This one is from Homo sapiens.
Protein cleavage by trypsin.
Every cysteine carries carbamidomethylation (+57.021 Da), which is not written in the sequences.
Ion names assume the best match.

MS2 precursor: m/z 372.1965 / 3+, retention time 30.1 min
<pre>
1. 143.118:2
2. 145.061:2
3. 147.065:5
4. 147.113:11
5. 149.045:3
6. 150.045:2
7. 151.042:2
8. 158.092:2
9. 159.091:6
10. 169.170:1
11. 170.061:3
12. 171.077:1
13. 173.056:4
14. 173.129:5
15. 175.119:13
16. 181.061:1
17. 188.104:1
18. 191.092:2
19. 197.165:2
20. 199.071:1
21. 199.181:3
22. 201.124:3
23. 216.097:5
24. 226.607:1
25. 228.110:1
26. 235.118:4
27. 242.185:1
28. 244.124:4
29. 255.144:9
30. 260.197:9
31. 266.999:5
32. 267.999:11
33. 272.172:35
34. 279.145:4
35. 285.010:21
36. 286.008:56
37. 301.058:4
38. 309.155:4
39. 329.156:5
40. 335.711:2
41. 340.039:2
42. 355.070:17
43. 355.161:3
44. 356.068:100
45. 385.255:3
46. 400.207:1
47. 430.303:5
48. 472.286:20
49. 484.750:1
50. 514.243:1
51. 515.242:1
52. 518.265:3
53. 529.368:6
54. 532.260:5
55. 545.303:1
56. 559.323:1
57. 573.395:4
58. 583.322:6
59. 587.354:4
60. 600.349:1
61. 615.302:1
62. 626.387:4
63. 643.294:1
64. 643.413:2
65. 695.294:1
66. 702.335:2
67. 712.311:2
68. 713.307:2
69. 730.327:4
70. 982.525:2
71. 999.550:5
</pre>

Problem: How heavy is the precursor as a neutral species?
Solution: 1113.568 Da. Working: subtract the proton mass 1.00728 from the m/z, then multiply by 3.

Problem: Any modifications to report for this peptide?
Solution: Negative.

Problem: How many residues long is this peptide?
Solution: 9 residues.

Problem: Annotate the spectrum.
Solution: y_1 175.119, y_2 272.172, y_3 385.255, y_4 472.286, y_5 600.349, y_8 999.550, b_2 173.056, b_3 329.156, b_4 515.242, b_5 643.294, b_6 730.327, y_1-NH3 158.092, y_2-NH3 255.144, y_5-NH3 583.322, y_8-NH3 982.525, b_6-H2O 712.311, b_6-NH3 713.307, a_2 145.061, a_5 615.302, a_6 702.335, internal-GRW 400.207, imm. W 159.091

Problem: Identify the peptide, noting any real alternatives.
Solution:
1) DGRWQSLPR, probability 99%

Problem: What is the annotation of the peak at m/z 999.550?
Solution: The ion at m/z 999.550 is y_8, corresponding to the last 8 residues (GRWQSLPR), charge 1+.